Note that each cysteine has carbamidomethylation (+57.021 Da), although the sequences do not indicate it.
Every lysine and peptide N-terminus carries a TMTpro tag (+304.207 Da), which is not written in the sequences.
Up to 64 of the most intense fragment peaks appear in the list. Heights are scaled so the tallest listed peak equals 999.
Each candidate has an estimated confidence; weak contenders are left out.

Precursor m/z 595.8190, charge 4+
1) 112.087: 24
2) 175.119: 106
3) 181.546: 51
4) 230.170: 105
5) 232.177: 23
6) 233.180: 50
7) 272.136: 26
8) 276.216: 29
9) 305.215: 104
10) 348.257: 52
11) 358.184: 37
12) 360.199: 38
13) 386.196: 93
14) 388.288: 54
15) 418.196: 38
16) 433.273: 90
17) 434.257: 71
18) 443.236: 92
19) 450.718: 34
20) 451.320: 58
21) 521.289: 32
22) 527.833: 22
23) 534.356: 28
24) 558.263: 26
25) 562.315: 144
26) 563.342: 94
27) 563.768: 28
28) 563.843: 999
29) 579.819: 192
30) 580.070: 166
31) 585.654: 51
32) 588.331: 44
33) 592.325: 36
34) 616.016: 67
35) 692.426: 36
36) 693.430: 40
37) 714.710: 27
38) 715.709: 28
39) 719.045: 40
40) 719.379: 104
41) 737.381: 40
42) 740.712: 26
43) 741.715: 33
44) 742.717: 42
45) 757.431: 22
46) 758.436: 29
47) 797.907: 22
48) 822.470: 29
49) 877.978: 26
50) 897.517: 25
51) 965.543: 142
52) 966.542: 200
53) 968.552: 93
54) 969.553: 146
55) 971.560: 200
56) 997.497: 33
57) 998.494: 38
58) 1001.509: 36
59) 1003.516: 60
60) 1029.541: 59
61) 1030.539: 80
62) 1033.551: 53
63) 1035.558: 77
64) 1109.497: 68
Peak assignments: 175.119 y1 +R, 360.199 y3 +AN, 418.196 y7^2, 433.273 b1 +Q, 562.315 b2 +E, 758.436 b4 +PV, 272.136 y2-NH3, 443.236 y4-CH4SO, 558.263 y5-CH4SO, 386.196 y7-CH4SO^2, 579.819 precursor-CH4SO^4, 112.087 immonium R-NH3, 305.215 whole tag, 580.070 precursor-CH4SO^4 M+1
Matches:
1. QEPVKPEEGRDM(ox)ANR, probable, 90%
Molecular formula: C87[13C]14H168N26[15N]4O33S
Precursor mass error: +0.3 ppm
Cleavages seen: 6 of 14
Protein: Transforming protein RhoA (Rhoa, Q9QUI0)
Organism: Mus musculus
Order not shown by the fragments: P3-V4, K5-E8, G9-M12, A13-N14

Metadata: Origin (species): Mus musculus. Sample conditions: material: cerebellum; tmt mix: wild type and Fmr1 knockout. Digestion enzyme: trypsin. Which instrument and fragmentation? Orbitrap Eclipse and HCD.